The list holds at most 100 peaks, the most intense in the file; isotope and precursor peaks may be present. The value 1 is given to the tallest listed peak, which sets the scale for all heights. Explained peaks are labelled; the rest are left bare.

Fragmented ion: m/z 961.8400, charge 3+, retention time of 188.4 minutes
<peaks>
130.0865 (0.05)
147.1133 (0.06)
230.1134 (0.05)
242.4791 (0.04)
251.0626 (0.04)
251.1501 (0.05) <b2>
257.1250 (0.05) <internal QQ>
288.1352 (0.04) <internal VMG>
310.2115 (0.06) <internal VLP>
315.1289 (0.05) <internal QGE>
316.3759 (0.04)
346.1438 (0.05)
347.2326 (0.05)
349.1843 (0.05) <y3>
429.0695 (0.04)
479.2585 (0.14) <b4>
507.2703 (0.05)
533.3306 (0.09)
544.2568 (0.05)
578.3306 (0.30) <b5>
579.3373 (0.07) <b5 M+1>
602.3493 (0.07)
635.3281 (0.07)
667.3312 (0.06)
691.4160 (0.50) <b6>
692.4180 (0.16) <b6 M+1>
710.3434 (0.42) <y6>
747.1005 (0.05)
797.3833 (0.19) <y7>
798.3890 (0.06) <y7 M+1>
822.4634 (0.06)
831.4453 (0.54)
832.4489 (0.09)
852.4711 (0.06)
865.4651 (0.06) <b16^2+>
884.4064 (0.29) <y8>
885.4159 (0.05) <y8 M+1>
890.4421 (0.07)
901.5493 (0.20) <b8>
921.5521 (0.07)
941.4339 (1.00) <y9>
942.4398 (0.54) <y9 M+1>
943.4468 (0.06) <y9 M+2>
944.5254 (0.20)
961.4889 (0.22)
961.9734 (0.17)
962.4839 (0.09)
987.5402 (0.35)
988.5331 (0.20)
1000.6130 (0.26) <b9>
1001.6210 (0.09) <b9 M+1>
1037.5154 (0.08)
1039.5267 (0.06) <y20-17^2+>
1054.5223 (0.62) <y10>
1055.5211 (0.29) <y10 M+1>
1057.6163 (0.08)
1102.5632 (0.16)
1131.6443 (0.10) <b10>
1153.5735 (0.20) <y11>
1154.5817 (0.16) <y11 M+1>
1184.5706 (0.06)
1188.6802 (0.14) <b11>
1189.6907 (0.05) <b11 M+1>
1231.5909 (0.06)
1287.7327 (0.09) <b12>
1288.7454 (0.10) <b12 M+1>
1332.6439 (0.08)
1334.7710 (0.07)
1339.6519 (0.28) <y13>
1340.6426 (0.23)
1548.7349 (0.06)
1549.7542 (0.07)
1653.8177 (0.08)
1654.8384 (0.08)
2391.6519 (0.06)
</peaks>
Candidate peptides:
- LHDLVLPLVMGVQQGEVLGSSPYTSSR with an M+1 precursor, leaning, 80%
- something unlisted, doubtful, 20%
Measured neutral mass: 2882.498 Da (M+1 peak)

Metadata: In terms of species, the sample is from Homo sapiens. Recorded for this sample: strain: MCF7; material: cell line. Enzymatic digestion was performed using trypsin. Fragmentation type: HCD.